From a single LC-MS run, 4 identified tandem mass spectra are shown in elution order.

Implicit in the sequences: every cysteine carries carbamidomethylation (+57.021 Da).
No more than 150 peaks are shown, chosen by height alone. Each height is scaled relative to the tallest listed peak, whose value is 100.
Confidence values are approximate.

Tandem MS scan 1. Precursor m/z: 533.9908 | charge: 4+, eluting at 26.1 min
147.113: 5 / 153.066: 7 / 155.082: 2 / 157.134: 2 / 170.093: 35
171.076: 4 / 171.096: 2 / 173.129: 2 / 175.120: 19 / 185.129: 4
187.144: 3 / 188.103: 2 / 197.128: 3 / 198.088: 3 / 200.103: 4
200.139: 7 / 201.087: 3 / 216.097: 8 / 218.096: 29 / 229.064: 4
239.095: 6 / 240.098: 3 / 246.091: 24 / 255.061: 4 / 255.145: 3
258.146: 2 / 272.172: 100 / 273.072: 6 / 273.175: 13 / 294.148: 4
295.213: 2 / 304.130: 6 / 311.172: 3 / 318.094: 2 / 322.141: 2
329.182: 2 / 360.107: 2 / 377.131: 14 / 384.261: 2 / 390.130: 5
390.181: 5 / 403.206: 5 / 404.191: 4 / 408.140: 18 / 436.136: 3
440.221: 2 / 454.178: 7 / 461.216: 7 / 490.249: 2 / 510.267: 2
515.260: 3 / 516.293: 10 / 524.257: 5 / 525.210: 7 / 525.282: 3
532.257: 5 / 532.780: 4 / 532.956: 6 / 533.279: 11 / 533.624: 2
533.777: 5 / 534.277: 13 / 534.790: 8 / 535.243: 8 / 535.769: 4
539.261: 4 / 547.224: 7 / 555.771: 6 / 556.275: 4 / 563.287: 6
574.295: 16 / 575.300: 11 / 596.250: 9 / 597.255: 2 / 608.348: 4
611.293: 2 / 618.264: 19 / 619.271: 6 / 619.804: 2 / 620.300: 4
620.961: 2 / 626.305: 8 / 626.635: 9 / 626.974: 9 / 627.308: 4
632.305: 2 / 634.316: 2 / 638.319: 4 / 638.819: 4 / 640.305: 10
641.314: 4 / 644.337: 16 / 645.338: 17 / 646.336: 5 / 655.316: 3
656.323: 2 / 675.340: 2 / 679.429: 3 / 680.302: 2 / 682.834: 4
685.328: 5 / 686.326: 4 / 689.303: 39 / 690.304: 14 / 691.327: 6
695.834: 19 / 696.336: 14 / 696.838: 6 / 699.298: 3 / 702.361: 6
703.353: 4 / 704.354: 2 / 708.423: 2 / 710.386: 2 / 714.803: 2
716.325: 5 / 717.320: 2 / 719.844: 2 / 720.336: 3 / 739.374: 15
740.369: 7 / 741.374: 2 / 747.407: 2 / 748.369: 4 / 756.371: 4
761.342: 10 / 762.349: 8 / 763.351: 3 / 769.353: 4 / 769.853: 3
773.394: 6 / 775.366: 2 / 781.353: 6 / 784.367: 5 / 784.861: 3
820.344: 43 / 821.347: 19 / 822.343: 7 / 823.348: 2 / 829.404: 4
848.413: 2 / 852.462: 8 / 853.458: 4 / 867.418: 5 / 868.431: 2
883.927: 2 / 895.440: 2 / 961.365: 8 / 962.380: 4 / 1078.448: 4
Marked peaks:
147.113 → y(1)
200.139 → b(2)
294.148 → y(2)
295.213 → b(3)-H2O
384.261 → b(4)
390.181 → y(3)-CH4SO
454.178 → y(3)
461.216 → y(4)-CH4SO
525.210 → y(4)
532.257 → y(5)-CH4SO
596.250 → y(5)
597.255 → y(5) isotope
638.319 → b(11)++
638.819 → b(11)++ isotope
695.834 → b(12)++
696.336 → b(12)++ isotope
696.838 → b(12)++ 2nd isotope
769.353 → b(13)++
769.853 → b(13)++ isotope
Best match: AKLAEQAERYDDM(+15.99)AACM(+15.99)K (confidence 90%)
Error: +0.2 ppm; Cleavages seen: 9 of 17; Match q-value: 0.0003

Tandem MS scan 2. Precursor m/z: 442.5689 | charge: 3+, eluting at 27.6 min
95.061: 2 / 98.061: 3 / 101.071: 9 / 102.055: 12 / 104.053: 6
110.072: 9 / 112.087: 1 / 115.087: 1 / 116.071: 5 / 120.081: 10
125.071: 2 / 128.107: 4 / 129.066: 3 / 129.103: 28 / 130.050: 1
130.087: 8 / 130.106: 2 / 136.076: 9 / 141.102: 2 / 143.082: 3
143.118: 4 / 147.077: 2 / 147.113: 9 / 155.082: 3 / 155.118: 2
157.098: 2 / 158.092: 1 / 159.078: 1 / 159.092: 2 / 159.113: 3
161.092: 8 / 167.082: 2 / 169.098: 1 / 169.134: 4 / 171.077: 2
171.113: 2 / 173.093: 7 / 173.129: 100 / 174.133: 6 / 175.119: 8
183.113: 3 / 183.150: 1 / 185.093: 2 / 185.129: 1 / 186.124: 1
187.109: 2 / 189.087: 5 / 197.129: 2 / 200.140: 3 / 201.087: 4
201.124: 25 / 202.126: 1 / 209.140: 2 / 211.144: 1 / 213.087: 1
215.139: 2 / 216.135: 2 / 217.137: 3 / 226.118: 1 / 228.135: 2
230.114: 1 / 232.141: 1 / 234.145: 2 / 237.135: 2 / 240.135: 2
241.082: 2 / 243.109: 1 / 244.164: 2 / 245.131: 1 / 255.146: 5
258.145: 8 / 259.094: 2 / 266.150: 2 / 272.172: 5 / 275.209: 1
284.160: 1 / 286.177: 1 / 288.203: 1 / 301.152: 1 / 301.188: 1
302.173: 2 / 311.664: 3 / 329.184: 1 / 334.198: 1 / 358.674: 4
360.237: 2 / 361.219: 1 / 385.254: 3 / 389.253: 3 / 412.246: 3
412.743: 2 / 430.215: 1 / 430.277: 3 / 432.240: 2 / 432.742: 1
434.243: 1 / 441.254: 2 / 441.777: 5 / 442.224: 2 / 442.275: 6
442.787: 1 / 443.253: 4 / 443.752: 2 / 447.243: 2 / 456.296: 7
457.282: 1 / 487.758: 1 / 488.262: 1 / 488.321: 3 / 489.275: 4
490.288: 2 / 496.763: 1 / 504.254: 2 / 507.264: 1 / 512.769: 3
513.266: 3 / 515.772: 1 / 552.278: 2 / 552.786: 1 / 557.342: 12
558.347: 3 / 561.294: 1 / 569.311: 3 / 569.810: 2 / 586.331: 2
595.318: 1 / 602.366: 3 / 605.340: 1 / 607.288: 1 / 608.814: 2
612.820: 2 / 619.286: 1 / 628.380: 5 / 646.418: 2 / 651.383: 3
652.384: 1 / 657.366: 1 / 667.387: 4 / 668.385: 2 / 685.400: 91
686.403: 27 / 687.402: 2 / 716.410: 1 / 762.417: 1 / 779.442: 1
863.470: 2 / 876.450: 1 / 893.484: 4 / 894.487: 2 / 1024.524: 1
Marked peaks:
101.071 → imm(Q)
104.053 → imm(M)
129.103 → y(1)-H2O
130.087 → y(1)-NH3
130.106 → y(1)-H2O isotope
136.076 → imm(Y)
147.113 → y(1)
161.092 → a(2)
171.077 → b(2)-H2O
189.087 → b(2)
275.209 → y(2)
284.160 → b(3)-H2O
302.173 → b(3)
389.253 → y(3)
447.243 → y(7)++
488.321 → y(4)
504.254 → y(8)-NH3++
512.769 → y(8)++
513.266 → y(8)++ isotope
569.311 → y(9)++
569.810 → y(9)++ isotope
612.820 → y(10)++
651.383 → y(5)
652.384 → y(5) isotope
762.417 → y(6)-NH3
779.442 → y(6)
876.450 → y(7)-NH3
893.484 → y(7)
894.487 → y(7) isotope
1024.524 → y(8)
Best match: TSLMNQYVNKK (confidence 90%)
Error: +3.0 ppm; Cleavages seen: 10 of 10; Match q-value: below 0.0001; Protein match: Ras-related protein Rab-7a (RAB7A, P51149)
Likely also present: TVGATALPR (2+, m/z 443.26): y(1) 175.119, b(2) 201.124, b(3) 258.145, y(2) 272.172, b(4) 329.184, y(3) 385.254, y(4) 456.296, y(5) 557.342, y(6) 628.380, y(7) 685.400

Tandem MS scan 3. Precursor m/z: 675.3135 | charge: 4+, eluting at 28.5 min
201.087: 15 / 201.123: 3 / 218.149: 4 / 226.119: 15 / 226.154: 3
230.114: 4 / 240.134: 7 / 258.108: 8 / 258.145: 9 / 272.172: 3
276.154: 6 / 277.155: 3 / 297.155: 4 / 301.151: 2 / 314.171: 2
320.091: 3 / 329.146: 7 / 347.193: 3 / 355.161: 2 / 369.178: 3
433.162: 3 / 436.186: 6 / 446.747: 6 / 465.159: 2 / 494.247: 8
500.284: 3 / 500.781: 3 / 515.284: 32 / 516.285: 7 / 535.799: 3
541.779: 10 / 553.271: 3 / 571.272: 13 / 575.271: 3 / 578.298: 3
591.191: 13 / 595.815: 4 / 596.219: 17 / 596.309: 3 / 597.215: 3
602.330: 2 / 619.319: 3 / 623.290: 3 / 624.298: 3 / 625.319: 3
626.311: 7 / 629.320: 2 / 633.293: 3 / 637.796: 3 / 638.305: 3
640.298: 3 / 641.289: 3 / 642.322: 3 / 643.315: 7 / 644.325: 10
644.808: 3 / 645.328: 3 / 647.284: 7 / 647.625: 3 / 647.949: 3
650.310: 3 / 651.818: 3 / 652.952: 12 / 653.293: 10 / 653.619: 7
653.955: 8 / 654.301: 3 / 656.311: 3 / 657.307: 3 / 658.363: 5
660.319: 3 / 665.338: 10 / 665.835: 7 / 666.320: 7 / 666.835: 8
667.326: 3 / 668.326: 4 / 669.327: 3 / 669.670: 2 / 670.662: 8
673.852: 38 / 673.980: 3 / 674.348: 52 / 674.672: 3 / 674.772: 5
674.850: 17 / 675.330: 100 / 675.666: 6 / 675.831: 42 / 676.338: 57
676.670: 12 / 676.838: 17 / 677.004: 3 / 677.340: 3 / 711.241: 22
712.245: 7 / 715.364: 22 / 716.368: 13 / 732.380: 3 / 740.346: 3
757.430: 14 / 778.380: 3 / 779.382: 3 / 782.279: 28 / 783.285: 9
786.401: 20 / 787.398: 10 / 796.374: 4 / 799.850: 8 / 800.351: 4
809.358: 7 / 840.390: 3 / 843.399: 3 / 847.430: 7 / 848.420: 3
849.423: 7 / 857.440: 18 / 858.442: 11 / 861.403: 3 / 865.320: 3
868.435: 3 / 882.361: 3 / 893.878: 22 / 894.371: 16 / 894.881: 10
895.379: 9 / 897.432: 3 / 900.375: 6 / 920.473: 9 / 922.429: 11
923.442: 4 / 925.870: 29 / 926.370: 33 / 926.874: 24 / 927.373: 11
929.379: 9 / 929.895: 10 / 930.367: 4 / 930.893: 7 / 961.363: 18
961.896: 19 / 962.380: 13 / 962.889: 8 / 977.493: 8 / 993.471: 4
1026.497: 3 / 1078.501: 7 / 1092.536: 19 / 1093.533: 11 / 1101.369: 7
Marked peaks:
201.087 → b(2)
201.123 → y(2)-NH3
218.149 → y(2)
230.114 → a(3)
258.108 → b(3)
258.145 → y(5)++
297.155 → int(PQA)
301.151 → a(4)
329.146 → b(4)
347.193 → y(3)
355.161 → int(EPQ)
369.178 → int(AAEP)
515.284 → y(5)
516.285 → y(5) isotope
541.779 → y(11)++
571.272 → int(PKESE)
626.311 → y(6)-H2O
644.325 → y(6)
645.328 → y(6) isotope
668.326 → int(PKESEP)
715.364 → y(7)
716.368 → y(7) isotope
778.380 → y(15)++
786.401 → y(8)
787.398 → y(8) isotope
799.850 → b(16)-H2O++
800.351 → b(16)-H2O++ isotope
857.440 → y(9)
858.442 → y(9) isotope
868.435 → y(17)-H2O++
897.432 → y(18)-NH3++
Best match: AEGAATEEEGTPKESEPQAAAEPAEAK (confidence 90%)
Error: -0.2 ppm; Cleavages seen: 12 of 26; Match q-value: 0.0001; Protein match: Brain acid soluble protein 1 (BASP1, P80723)

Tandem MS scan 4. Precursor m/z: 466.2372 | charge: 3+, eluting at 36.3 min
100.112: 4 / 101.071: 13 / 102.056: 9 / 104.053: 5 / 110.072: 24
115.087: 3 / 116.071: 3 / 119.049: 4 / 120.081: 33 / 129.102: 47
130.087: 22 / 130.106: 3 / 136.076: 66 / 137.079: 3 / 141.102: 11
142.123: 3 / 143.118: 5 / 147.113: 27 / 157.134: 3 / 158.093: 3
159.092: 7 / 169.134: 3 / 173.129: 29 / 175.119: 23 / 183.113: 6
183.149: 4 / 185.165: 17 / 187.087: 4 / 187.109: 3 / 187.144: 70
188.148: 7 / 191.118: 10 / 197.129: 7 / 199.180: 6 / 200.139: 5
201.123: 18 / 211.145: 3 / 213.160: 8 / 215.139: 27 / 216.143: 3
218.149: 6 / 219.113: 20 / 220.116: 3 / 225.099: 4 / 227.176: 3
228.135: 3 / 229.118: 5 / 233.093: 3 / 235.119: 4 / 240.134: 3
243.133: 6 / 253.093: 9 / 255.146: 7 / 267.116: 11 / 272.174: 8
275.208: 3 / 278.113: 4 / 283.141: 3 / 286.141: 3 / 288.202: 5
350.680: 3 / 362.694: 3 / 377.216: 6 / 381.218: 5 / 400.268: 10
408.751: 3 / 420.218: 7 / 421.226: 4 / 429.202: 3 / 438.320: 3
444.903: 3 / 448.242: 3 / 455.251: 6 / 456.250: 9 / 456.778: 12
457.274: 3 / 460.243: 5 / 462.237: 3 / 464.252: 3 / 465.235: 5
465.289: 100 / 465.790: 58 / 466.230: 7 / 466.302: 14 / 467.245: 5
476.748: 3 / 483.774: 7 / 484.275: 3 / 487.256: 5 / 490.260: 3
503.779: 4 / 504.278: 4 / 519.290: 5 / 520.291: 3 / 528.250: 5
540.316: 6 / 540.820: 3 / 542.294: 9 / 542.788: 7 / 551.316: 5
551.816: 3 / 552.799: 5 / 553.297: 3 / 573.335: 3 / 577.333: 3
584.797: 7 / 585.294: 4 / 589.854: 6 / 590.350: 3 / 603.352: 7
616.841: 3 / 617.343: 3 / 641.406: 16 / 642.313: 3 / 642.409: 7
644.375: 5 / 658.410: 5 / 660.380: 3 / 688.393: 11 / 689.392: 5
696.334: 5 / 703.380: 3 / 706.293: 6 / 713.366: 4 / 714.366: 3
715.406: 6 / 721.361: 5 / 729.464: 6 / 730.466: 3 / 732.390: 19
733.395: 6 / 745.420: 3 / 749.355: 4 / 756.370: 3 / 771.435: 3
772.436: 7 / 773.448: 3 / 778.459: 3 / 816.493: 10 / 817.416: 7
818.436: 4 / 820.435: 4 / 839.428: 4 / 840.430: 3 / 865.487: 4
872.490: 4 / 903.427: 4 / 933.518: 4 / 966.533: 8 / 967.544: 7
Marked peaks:
104.053 → imm(M)
110.072 → imm(H)
120.081 → imm(F)
129.102 → y(1)-H2O
130.087 → y(1)-NH3
130.106 → y(1)-H2O isotope
136.076 → imm(Y)
137.079 → imm(Y) isotope
147.113 → y(1)
200.139 → y(2)-H2O
201.123 → a(2)
218.149 → y(2)
229.118 → b(2)
381.218 → y(3)
444.903 → prec-CH4SO+++
464.252 → y(4)-CH4SO
528.250 → y(4)
552.799 → y(9)-CH4SO++
553.297 → y(9)-CH4SO++ isotope
577.333 → y(5)-CH4SO
584.797 → y(9)++
585.294 → y(9)++ isotope
642.313 → y(10)++
756.370 → b(6)
839.428 → y(7)-CH4SO
840.430 → y(7)-CH4SO isotope
903.427 → y(7)
Best match: LDHKFDLM(+15.99)YAK (confidence 99%)
Error: +2.9 ppm; Cleavages seen: 8 of 10; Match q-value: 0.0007
Likely also present: YNIPHGPVVGSTR (3+, m/z 466.25): y(1) 175.119, b(2) 278.113, y(4) 420.218, y(5) 519.290, y(7) 715.406, y(8) 772.436

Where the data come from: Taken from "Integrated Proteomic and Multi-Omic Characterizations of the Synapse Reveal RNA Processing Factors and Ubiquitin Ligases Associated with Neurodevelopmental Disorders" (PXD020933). Species in the dataset: Homo sapiens and Mus musculus. Sample conditions: strain: hiPSC-derived induced neurons; material: induced neurons; time: 3 weeks; extract: postsynaptic density fraction. Proteins were proteolysed with trypsin. Precursors were fragmented using HCD; instrument: Q Exactive.